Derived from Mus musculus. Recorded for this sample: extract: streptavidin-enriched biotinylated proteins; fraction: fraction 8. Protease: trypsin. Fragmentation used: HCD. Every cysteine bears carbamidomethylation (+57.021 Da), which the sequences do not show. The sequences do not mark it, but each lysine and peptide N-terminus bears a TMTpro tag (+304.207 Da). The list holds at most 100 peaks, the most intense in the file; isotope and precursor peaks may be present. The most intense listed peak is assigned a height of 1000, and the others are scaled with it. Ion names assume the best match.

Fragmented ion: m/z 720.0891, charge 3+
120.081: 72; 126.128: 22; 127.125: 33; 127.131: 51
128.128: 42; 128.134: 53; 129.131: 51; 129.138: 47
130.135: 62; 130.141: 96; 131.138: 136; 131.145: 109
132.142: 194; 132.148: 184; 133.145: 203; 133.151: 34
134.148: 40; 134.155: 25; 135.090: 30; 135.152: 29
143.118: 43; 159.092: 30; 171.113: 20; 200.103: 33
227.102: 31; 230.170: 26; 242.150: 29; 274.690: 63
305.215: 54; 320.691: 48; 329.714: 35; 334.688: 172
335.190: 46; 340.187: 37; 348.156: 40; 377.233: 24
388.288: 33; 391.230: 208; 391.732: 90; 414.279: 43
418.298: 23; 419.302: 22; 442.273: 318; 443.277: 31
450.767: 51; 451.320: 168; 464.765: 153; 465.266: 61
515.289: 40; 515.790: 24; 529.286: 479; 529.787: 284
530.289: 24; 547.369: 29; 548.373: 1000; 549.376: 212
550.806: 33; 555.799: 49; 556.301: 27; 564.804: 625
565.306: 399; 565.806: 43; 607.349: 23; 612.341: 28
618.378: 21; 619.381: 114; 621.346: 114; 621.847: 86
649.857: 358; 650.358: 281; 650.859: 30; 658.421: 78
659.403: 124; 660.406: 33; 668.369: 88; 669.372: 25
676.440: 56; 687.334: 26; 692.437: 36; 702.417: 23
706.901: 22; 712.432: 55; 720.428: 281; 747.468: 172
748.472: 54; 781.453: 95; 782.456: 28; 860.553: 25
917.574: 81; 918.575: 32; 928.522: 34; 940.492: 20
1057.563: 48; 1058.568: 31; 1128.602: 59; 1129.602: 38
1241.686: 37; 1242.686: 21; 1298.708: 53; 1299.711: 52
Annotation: immonium F at 120.081, reporter ion at 126.128, reporter ion at 127.125, reporter ion at 127.131, reporter ion at 128.128, reporter ion at 128.134, reporter ion at 129.131, reporter ion at 129.138, reporter ion at 130.135, reporter ion at 130.141, reporter ion at 131.138, reporter ion at 131.145, reporter ion at 132.142, reporter ion at 132.148, reporter ion at 133.145, reporter ion at 133.151, reporter ion at 134.148, reporter ion at 134.155, reporter ion at 135.152, int LG-CO at 143.118, int LG at 171.113, int AQ at 200.103, int PE at 227.102, int ALG at 242.150, y2²⁺ at 274.690, whole tag at 305.215, b3²⁺ at 334.688, b3²⁺ 13C at 335.190, int PEL at 340.187, int FEA at 348.156, b4²⁺ at 391.230, b4²⁺ 13C at 391.732, a1 at 414.279, b1 at 442.273, b1 13C at 443.277, y1 at 451.320, b5²⁺ at 464.765, b5²⁺ 13C at 465.266, b6²⁺ at 529.286, b6²⁺ 13C at 529.787, b6²⁺ 13C2 at 530.289, y2 at 548.373, y2 13C at 549.376, b7-H2O²⁺ at 555.799, b7-H2O²⁺ 13C at 556.301, b7²⁺ at 564.804, b7²⁺ 13C at 565.306, b7²⁺ 13C2 at 565.806, b8-H2O²⁺ at 612.341, b8²⁺ at 621.346, b8²⁺ 13C at 621.847, b9²⁺ at 649.857, b9²⁺ 13C at 650.358, b9²⁺ 13C2 at 650.859, y3-H2O at 658.421, y3-NH3 at 659.403, y3-NH3 13C at 660.406, b3 at 668.369, b3 13C at 669.372, int PELFEA at 687.334, y4 at 747.468, y4 13C at 748.472, b4 at 781.453, b4 13C at 782.456, y5 at 860.553, y6 at 917.574, y6 13C at 918.575, b5 at 928.522, b6 at 1057.563, b6 13C at 1058.568, b7 at 1128.602, b7 13C at 1129.602, b8 at 1241.686, b8 13C at 1242.686, b9 at 1298.708, b9 13C at 1299.711
Proposed peptide: HPELFEALGIAQPK (99%)
Mods: only the fixed ones | Formula: C88[13C]14H162N20[15N]4O26 | Precursor mass error: +0.5 ppm | Intensity explained: 88% | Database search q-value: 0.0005 | From protein: 26S proteasome regulatory subunit 8 (Psmc5, P62196) | Protein's organism: Mus musculus